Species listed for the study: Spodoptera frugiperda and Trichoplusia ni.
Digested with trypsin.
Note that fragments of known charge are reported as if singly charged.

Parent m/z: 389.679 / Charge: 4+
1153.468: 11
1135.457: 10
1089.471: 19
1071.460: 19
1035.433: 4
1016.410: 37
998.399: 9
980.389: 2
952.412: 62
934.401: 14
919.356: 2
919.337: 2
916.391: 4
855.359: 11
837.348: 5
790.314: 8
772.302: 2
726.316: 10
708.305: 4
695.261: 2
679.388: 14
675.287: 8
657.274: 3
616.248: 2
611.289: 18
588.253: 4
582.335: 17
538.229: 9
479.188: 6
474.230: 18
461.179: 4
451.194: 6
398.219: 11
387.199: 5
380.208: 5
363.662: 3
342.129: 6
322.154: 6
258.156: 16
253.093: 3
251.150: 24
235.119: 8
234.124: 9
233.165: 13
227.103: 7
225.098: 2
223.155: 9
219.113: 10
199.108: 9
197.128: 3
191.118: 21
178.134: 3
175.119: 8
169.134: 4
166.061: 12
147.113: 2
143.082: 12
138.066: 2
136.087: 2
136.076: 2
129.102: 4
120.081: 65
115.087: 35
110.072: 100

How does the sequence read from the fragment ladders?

The neutral mass of the precursor (m/z 389.679, 4+) is 1554.687 Da.

From a start of water plus a proton (19.018), the y ions read from the C-terminal end:
y1 175.119: +156.101 = R
y2 322.154: +147.035 = M(+15.99)
y3 451.194: +129.040 = E
y4 538.229: +87.035 = S
y5 675.287: +137.058 = H
y6 790.314: +115.027 = D
y7 919.356: +129.042 = E
y8 1016.410: +97.054 = P
y9 1153.468: +137.058 = H
Step from the final y ion to the whole peptide (MH+): 402.23 = a gap, not read here

So far the sequence reads [402.23 Da]HPEDHSEM[Oxidation]R, with masses in place of the unread parts.

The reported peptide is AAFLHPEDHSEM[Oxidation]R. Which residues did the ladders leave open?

AAFL accounts for the 402.23 gap (calc. 402.227).
The peptide's calculated mass is 1554.689 Da.

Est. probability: 0.99
Assignments: 110.072 = imm. H, 115.087 = a2, 120.081 = imm. F, 143.082 = b2, 175.119 = y1, 191.118 = internal AF-CO, 199.108 = internal PE-CO, 219.113 = internal AF, 223.155 = internal LH-CO, 225.098 = internal HS, 227.103 = internal PE, 235.119 = internal HP, 251.150 = internal LH, 253.093 = internal DH, 258.156 = y2-CH4SO, 322.154 = y2, 342.129 = internal PED, 387.199 = y3-CH4SO, 398.219 = internal FLH, 451.194 = y3, 474.230 = y4-CH4SO, 479.188 = internal HPED, 538.229 = y4, 611.289 = y5-CH4SO, 657.274 = y5-H2O, 675.287 = y5, 695.261 = internal PEDHSE, 726.316 = y6-CH4SO, 772.302 = y6-H2O, 790.314 = y6, 855.359 = y7-CH4SO, 919.356 = y7, 952.412 = y8-CH4SO, 998.399 = y8-H2O, 1016.410 = y8, 1089.471 = y9-CH4SO, 1135.457 = y9-H2O, 1153.468 = y9